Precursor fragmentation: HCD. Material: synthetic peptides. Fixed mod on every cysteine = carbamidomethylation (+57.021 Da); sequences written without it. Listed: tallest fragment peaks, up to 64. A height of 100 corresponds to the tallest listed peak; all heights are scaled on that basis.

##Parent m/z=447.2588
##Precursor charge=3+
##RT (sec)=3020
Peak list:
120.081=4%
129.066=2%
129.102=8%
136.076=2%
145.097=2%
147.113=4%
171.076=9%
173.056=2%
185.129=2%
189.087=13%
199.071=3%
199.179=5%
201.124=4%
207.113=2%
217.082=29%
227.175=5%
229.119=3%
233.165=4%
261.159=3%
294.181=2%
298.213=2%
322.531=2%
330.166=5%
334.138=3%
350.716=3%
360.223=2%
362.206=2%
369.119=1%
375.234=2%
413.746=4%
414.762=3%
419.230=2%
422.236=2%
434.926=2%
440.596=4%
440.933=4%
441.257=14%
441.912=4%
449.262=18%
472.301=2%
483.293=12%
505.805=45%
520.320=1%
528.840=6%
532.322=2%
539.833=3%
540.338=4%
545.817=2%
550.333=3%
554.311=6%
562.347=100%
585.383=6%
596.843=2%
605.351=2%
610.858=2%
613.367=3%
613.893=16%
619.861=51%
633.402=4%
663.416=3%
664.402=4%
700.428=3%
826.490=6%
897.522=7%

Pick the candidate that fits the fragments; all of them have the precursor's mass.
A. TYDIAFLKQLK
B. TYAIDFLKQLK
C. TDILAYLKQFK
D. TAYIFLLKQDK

C, TDILAYLKQFK. Matched b and y fragment ions: 2 for A, 2 for B, 14 for C and 2 for D.

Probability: 99%
Annotation:
120.081 → F immonium
129.102 → y1-H2O
136.076 → Y immonium
147.113 → y1
185.129 → internal LA
189.087 → a2
199.071 → b2-H2O
199.179 → internal IL-CO
201.124 → internal DI-CO
217.082 → b2
227.175 → internal IL
229.119 → internal DI
294.181 → y2
298.213 → internal ILA
330.166 → b3
375.234 → y9+++
413.746 → y6++
422.236 → y3
441.257 → p-H2O+++
449.262 → y7++
505.805 → y8++
532.322 → y4-H2O
550.333 → y4
562.347 → y9++
610.858 → y10-H2O++
619.861 → y10++
663.416 → y5
826.490 → y6
897.522 → y7